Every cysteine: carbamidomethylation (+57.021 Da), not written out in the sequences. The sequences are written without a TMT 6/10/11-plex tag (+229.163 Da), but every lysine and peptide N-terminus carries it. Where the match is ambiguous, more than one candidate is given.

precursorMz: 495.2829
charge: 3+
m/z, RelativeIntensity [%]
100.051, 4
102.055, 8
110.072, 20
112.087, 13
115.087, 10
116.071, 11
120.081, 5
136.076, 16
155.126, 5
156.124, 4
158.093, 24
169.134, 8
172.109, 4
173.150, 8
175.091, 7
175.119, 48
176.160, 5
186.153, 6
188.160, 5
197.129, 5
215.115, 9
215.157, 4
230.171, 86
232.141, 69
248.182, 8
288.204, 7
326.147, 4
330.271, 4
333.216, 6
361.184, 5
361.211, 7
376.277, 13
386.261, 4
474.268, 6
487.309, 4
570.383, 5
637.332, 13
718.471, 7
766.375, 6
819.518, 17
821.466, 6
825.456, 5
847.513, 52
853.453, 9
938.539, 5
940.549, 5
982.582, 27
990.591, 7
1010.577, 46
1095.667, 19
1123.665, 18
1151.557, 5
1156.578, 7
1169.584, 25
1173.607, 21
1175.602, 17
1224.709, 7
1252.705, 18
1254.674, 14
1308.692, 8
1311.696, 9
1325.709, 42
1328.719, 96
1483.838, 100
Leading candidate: MKEYLEGR
Confidence in the match: 99%
Molecular formula: C60[13C]8H112N14[15N]2O18S; Mass error: -0.1 ppm; Cleavages seen: 7 of 7; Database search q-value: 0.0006
Matched peaks:
1483.838 → parent
230.171 → cleaved tag
232.141 → y2
847.513 → b3
175.119 → y1
1010.577 → b4
982.582 → a4
158.093 → y1-NH3
1095.667 → a5
1123.665 → b5
1252.705 → b6
819.518 → a3
136.076 → immonium Y
112.087 → immonium R-NH3
637.332 → y5
215.115 → y2-NH3
102.055 → immonium E
1224.709 → a6
718.471 → b2
361.211 → b1
766.375 → y6
333.216 → a1
474.268 → y4
361.184 → y3

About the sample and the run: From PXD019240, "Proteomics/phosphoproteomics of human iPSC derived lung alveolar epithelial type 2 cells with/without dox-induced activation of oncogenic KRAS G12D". Derived from Homo sapiens. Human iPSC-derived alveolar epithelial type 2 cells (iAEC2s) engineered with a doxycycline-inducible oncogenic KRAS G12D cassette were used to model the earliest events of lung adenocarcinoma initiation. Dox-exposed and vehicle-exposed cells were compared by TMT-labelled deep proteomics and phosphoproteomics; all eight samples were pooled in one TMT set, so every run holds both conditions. Conditions of this sample: strain: iPSC line with NKX2-1 GFP and SFTPC tdTomato reporters; material: iPSC-derived alveolar epithelial type 2 cells; genotype: doxycycline-inducible KRAS G12D in AAVS1; extract: whole proteome; tmt mix: doxycycline vs vehicle. For digestion, trypsin was used. Spectra from Q Exactive HF-X. Where isotope peaks gave a fragment's charge, it was converted to its singly charged m/z.